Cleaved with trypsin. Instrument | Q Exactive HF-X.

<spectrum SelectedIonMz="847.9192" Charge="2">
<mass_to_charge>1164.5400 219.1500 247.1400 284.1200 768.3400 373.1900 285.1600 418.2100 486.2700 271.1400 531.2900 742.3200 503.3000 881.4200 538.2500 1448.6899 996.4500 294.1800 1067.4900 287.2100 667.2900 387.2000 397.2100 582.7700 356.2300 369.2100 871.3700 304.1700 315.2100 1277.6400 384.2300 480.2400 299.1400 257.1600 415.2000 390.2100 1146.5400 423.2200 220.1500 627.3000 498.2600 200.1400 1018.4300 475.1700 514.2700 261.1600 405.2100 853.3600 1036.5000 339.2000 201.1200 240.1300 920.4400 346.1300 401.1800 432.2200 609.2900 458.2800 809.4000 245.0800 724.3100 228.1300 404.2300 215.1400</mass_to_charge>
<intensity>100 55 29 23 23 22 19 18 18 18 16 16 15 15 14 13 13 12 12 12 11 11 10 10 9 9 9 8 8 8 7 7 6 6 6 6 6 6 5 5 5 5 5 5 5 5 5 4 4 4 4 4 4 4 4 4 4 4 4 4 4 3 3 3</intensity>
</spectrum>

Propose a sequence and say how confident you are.
FVGNLPADITEDEFK
P(correct): 99%

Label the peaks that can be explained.
internal IT (215.1400); a2 (219.1500); b2 (247.1400); internal VGN (271.1400); y2 (294.1800); b3 (304.1700); a4 (390.2100); internal LPAD (397.2100); b4-NH3 (401.1800); y3-H2O (405.2100); b4 (418.2100); y3 (423.2200); internal TEDE (475.1700); a5 (503.3000); b5-NH3 (514.2700); b5 (531.2900); y4 (538.2500); y10^2 (582.7700); internal PADITE (627.3000); y5 (667.2900); y6 (768.3400); y7 (881.4200); y8 (996.4500); y9 (1067.4900); y10-H2O (1146.5400); y10 (1164.5400); y11 (1277.6400); y13 (1448.6899)

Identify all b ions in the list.
b2, b3, b4 and b5.